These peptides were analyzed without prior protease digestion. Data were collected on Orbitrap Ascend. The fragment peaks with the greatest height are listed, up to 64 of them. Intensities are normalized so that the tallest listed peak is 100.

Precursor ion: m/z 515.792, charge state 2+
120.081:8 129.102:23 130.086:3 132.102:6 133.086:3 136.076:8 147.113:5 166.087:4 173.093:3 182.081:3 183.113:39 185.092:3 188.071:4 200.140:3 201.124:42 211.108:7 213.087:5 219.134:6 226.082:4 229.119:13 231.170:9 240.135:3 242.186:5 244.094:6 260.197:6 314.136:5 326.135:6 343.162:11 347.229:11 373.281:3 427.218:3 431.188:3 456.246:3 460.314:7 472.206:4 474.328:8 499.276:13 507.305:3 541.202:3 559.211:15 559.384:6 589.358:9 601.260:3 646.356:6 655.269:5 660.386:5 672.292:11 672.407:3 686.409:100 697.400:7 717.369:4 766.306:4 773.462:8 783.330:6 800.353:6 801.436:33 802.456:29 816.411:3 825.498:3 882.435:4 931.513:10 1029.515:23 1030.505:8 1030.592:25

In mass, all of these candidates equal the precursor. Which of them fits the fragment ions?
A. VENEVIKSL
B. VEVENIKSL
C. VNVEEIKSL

A, namely VENEVIKSL.

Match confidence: 99%
Annotation: 201.124 (a2) | 229.119 (b2) | 347.229 (y3) | 343.162 (b3) | 931.513 (y8) | 460.314 (y4) | 211.108 (b2-18) | 132.102 (y1) | 559.384 (y5) | 326.135 (b3-17) | 219.134 (y2) | 472.206 (b4) | 456.246 (internal NEVI)